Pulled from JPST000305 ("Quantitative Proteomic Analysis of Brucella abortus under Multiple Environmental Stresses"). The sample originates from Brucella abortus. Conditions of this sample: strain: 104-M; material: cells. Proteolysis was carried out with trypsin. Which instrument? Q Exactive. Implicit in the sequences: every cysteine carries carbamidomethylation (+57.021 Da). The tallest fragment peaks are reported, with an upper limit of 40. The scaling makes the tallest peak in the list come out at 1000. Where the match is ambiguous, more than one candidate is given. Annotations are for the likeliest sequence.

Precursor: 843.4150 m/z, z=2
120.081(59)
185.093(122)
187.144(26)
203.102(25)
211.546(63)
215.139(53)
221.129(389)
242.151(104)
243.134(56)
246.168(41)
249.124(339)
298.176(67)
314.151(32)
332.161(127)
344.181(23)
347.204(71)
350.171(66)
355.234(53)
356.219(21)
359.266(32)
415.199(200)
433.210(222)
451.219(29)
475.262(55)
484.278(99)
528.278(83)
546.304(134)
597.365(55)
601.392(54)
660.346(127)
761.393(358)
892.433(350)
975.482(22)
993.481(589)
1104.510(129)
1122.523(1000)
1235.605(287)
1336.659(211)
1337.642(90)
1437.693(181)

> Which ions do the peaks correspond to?
347.20 [y3 +TAR] | 475.26 [y4 +Q] | 546.30 [y5 +A] | 660.35 [y6 +N] | 761.39 [y7 +T] | 892.43 [y8 +M] | 993.48 [y9 +T] | 1122.52 [y10 +E] | 1235.61 [y11 +I] | 1336.66 [y12 +T] | 1437.69 [y13 +T] | 249.12 [b2 +TF] | 350.17 [b3 +T] | 451.22 [b4 +T] | 1104.51 [y10-H2O] | 332.16 [b3-H2O] | 433.21 [b4-H2O] | 221.13 [a2] | 185.09 [internal TT-H2O] | 187.14 [internal TI-CO] | 203.10 [internal TT] | 215.14 [internal TI] | 243.13 [internal IE] | 344.18 [internal TIE] | 120.08 [imm. F]

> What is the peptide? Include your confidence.
TFTTIETMTNAQTAR - 0.99

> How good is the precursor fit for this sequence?
Theory gives m/z 843.4118; the error is then +3.8 ppm.

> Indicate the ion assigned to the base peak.
The ion y10 gives the peak at m/z 1122.523; it corresponds to the last 10 residues (ETMTNAQTAR), charge 1+.